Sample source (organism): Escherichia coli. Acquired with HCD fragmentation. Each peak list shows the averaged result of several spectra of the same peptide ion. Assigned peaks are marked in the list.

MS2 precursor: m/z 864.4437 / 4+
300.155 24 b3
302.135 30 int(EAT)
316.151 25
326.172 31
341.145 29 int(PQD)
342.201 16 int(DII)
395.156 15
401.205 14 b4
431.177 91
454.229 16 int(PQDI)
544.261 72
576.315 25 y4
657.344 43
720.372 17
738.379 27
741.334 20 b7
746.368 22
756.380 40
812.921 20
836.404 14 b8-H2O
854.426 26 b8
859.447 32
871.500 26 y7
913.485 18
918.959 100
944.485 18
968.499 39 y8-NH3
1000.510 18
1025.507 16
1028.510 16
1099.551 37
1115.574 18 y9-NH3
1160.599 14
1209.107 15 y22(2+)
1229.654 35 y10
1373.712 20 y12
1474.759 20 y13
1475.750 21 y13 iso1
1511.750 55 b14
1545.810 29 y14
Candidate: VEATPQDIIAWTEGN[+0.9840]ALVATGSPFNPVVWKDK, good
Monoisotopic mass: 3453.7456 Da; Share of listed intensity explained: 42%; Bonds covered: 12 of 31; Residues the ladder does not order: V1-A3, P5-D7, I9-A10, W11-G14, N15-V18, G21-S22, P23-N25, P26-V28, W29-K32